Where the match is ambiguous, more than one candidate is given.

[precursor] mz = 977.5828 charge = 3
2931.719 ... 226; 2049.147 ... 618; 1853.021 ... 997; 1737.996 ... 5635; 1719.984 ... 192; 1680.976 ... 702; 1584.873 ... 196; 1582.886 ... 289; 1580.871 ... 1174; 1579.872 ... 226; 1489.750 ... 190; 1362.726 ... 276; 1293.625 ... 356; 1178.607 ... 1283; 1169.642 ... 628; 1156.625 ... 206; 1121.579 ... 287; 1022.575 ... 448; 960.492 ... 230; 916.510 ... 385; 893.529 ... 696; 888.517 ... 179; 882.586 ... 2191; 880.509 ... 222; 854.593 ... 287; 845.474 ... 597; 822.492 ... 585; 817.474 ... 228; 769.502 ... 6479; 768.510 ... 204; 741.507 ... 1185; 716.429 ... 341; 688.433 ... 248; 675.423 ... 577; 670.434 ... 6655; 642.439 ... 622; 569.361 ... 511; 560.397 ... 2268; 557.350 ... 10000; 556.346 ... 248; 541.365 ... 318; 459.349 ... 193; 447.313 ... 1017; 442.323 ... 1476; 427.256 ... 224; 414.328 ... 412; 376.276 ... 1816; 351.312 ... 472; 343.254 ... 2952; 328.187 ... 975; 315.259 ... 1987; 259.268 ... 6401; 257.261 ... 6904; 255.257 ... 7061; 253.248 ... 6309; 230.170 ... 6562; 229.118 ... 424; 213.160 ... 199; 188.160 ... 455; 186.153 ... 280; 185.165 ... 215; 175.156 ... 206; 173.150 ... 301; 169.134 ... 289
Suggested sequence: [+229.1629]-LVDLVIPVN[+0.9840]GPGK[+229.1629]FEAFDLAK[+229.1629] [0.98]
PTMs: a TMT 6/10/11-plex tag on the N-terminus, deamidation on N9, a TMT 6/10/11-plex tag on K13 and a TMT 6/10/11-plex tag on K21
Elemental formula: C130[13C]12H227N26[15N]3O36
Precursor mass error: +4.4 ppm
Intensity explained: 62%
Cleavages seen: 17 of 20
Order taken from the database: P7-V8, P11-K13
Annotation:
| m/z | ion |
|---|---|
| 376.276 | y1 |
| 447.313 | y2 |
| 560.397 | y3 |
| 675.423 | y4 |
| 822.492 | y5 |
| 893.529 | y6 |
| 1022.575 | y7 |
| 1169.642 | y8 |
| 1680.976 | y11 |
| 1737.996 | y12 |
| 1853.021 | y13 |
| 2049.147 | y15 |
| 343.254 | b1 |
| 442.323 | b2 |
| 557.350 | b3 |
| 670.434 | b4 |
| 769.502 | b5 |
| 882.586 | b6 |
| 1719.984 | y12-H2O |
| 315.259 | a1 |
| 414.328 | a2 |
| 642.439 | a4 |
| 741.507 | a5 |
| 854.593 | a6 |
| 185.165 | internal-LV-CO |
| 213.160 | internal-LV |
| 229.118 | internal-DL |
| 328.187 | internal-VDL |
| 427.256 | internal-VDLV |
| 569.361 | internal-GPGK[+229.1629] |
| 230.170 | cleaved tag |

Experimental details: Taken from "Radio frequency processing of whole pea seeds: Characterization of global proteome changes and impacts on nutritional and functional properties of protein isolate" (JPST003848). This one is from Lathyrus oleraceus subsp. oleraceus. The sample: material: seed protein isolate. The enzyme used for digestion was trypsin. For these measurements the instrument was Q Exactive.